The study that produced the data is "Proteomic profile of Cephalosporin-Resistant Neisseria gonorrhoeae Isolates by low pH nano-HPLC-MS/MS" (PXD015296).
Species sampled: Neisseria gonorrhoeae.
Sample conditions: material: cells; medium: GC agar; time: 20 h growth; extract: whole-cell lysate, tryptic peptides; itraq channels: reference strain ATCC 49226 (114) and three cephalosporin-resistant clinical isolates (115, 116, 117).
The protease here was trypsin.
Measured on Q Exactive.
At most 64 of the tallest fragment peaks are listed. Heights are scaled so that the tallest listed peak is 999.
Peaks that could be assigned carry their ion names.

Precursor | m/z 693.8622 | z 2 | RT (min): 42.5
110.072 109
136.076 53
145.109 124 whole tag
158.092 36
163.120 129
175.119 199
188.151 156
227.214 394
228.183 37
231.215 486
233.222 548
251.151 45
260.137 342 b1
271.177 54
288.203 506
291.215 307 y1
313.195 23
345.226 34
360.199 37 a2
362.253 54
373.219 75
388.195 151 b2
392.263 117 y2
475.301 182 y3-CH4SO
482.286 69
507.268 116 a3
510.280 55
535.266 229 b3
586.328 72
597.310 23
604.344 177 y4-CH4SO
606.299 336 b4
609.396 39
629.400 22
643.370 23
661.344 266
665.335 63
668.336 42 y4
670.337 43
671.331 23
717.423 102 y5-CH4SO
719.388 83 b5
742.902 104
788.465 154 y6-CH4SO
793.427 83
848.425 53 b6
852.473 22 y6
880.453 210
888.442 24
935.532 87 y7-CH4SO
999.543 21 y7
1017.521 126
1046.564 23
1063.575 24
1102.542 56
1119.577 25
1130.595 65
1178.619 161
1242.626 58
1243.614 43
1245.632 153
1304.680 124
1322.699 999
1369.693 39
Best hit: (itraq4)-DQFAIEM(ox)TK(itraq4)
Probability: 0.99
Elemental formula: C55[13C]6H99N13[15N]2O19S; Monoisotopic mass: 1385.7104 Da; Backbone bonds with an ion: 8 of 8; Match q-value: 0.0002; Observed mass: 1385.710 Da